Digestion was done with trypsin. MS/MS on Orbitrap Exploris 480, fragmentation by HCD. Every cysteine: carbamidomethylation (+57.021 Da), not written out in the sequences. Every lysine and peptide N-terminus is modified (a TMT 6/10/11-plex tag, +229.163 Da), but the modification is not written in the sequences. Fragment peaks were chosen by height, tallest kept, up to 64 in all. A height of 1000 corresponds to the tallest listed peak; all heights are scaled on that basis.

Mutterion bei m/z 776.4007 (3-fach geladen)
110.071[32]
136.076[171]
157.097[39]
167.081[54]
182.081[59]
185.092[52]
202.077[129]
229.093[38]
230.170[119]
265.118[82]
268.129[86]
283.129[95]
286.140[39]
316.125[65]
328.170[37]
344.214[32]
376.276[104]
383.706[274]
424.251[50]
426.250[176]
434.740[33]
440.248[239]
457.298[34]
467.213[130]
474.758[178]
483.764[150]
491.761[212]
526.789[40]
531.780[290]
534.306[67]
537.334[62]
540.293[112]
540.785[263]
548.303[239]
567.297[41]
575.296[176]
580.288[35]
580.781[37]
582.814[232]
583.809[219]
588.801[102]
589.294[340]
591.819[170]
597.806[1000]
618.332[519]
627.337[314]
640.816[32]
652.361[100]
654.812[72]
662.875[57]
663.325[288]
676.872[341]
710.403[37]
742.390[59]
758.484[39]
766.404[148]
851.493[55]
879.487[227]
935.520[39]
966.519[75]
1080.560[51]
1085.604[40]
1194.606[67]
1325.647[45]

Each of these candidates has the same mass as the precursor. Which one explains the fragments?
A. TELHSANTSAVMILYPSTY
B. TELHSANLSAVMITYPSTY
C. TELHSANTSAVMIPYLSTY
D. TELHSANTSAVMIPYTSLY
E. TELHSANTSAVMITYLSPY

Answer: B, TELHSANLSAVMITYPSTY. Ion types: b and y; matched: 6 for A, 11 for B, 5 for C, 4 for D and 4 for E.

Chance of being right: 0.99
Annotation: 110.071 imm. H, 136.076 imm. Y, 182.081 y1, 230.170 intact tag, 265.118 y2-H2O, 268.129 int(PST-H2O), 283.129 y2, 286.140 int(PST), 434.740 b6++, 467.213 y4, 491.761 b7++, 548.303 b8++, 582.814 b9-H2O++, 591.819 b9++, 618.332 b10-H2O++, 627.337 b10++, 676.872 b11++, 710.403 b4, 742.390 b12++